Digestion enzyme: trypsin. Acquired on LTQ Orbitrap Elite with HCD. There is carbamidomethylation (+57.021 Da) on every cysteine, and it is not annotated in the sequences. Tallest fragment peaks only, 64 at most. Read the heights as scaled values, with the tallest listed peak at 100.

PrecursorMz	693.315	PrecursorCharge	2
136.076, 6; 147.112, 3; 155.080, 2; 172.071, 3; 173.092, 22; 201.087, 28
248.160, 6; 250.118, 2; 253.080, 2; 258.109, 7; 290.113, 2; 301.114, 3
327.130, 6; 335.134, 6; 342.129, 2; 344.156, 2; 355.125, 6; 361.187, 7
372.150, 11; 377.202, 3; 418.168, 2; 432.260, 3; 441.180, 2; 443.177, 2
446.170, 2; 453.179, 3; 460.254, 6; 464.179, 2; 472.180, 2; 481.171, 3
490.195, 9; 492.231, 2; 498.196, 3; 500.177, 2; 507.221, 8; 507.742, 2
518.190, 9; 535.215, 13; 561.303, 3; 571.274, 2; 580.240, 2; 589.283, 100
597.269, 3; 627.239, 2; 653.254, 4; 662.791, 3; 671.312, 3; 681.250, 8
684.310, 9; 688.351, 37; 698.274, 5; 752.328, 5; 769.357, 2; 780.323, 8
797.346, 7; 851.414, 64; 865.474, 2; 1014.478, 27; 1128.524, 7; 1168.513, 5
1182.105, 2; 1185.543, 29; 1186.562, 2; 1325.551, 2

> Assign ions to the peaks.
136.076: imm Y, 147.112: y1, 172.071: GN internal, 173.092: a2, 201.087: b2, 248.160: y2, 258.109: b3, 301.114: EGN internal, 335.134: GNY internal, 342.129: PDE internal, 344.156: a4, 355.125: b4-NH3, 372.150: b4, 377.202: y3, 443.177: PDET internal, 464.179: EGNY internal, 492.231: y4, 498.196: GNYY internal, 507.221: a5, 507.742: y8 2+, 518.190: b5-NH3, 535.215: b5, 571.274: y5-H2O, 589.283: y5, 681.250: b6-NH3, 684.310: precursor-H2O 2+, 688.351: y6, 698.274: b6, 769.357: a7, 780.323: b7-NH3, 797.346: b7, 851.414: y7, 1014.478: y8, 1128.524: y9, 1168.513: y10-NH3, 1185.543: y10

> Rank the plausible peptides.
{"AEGNYYVPDETK": "99%"}